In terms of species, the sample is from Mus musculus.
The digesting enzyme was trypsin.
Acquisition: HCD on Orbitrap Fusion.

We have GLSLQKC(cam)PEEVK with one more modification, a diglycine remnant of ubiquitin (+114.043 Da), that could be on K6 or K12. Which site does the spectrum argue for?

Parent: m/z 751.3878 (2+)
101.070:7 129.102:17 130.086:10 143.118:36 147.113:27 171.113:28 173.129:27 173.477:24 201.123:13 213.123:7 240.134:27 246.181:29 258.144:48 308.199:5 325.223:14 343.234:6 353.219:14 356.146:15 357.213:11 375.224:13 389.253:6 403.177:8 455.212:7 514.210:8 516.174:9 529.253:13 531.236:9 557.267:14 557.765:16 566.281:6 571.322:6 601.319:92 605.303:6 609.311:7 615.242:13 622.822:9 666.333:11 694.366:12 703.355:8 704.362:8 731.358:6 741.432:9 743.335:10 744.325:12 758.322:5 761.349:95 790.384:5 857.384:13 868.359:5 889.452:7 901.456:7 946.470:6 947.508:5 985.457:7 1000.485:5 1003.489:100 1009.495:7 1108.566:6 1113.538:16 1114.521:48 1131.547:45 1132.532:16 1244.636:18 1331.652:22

K6 bears the modification, and the peptide is GLSLQK(gg)C(cam)PEEVK. When tested against y2 at 246.181, y5 at 601.319 and y6 at 761.349, the placement at K6 holds and the placement at K12 does not.

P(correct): 0.99
Labelled peaks: Q immonium at 101.070; y1-18 at 129.102; y1-17 at 130.086; a2 at 143.118; y1 at 147.113; b2 at 171.113; internal LS-28 at 173.129; internal LS at 201.123; b3-18 at 240.134; y2 at 246.181; b3 at 258.144; b4-18 at 353.219; internal PEE at 356.146; y3-18 at 357.213; y3 at 375.224; internal K(gg)C(cam) at 403.177; internal PEEV at 455.212; internal C(cam)PEE at 516.174; internal QK(gg)C(cam) at 531.236; y8-18^2 at 557.267; y8-17^2 at 557.765; y8^2 at 566.281; internal SLQK(gg) at 571.322; y5 at 601.319; y9^2 at 622.822; y10^2 at 666.333; b6 at 741.432; y6-18 at 743.335; y6-17 at 744.325; y6 at 761.349; b7 at 901.456; y7 at 1003.489; y8-18 at 1113.538; y8-17 at 1114.521; y8 at 1131.547; y9 at 1244.636; y10 at 1331.652